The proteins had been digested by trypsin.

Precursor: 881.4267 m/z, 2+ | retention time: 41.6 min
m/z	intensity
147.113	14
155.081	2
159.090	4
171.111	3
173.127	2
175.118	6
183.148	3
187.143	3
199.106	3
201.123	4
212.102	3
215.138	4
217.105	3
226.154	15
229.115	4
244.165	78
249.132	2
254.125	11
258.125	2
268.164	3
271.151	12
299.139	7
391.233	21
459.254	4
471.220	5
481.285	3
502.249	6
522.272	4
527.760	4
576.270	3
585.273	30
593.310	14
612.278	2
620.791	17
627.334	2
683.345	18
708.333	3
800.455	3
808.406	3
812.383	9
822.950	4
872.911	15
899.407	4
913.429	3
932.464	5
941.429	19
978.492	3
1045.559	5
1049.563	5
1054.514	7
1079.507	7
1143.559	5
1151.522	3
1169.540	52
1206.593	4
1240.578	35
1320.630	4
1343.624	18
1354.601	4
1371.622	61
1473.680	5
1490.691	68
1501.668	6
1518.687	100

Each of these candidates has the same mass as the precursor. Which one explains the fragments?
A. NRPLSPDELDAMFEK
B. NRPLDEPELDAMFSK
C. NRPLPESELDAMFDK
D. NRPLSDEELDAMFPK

Final answer: D, NRPLSDEELDAMFPK.

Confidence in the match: almost certain, 99%
Peak annotations:
  147.113 y_1
  173.127 LS-CO internal
  201.123 LS internal
  226.154 y_2-H2O
  229.115 LD internal
  244.165 y_2
  254.125 b_2-NH3
  271.151 b_2
  391.233 y_3
  471.220 b_8^2+
  481.285 b_4
  522.272 y_4
  527.760 b_9^2+
  576.270 b_10-H2O^2+
  585.273 b_10^2+
  593.310 y_5
  612.278 b_11-NH3^2+
  620.791 b_11^2+
  683.345 b_6
  708.333 y_6
  812.383 b_7
  872.911 prec-NH3^2+
  913.429 a_8
  941.429 b_8
  1054.514 b_9
  1079.507 y_9
  1151.522 b_10-H2O
  1169.540 b_10
  1240.578 b_11
  1343.624 a_12
  1354.601 b_12-NH3
  1371.622 b_12
  1473.680 y_13-H2O
  1490.691 a_13
  1501.668 b_13-NH3
  1518.687 b_13